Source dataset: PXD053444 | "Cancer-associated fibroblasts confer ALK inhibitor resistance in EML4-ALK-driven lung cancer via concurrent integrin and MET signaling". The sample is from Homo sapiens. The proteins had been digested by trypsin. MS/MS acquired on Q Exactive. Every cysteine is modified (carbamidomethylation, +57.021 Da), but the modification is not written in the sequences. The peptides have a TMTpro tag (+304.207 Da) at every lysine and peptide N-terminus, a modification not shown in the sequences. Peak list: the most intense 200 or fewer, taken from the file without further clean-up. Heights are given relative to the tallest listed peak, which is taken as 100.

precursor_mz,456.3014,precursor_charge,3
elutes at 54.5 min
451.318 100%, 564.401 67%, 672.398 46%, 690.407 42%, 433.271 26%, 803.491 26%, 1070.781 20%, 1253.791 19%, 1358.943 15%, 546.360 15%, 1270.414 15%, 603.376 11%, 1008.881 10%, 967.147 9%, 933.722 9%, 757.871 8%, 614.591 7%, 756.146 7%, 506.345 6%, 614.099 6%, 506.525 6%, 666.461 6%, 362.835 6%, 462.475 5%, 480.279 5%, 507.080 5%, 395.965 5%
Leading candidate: QLGSILK
Match confidence: very strong
Runners-up: none in contention
PTMs: only the fixed ones; Formula: C50[13C]14H113N11[15N]4O16; Calculated mass: 1365.8841 Da; Precursor mass error: -1.2 ppm; Explained intensity: 64%; Cleavages seen: 5 of 6; From protein: Exportin-1 (XPO1, O14980); Protein positions: 687-693; Protein's organism: Homo sapiens; Order taken from the database: L2-G3
Assignments: b1 (433.271), y1 (451.318), y2 (564.401), b3 (603.376), b4-H2O (672.398), b4 (690.407), b5 (803.491)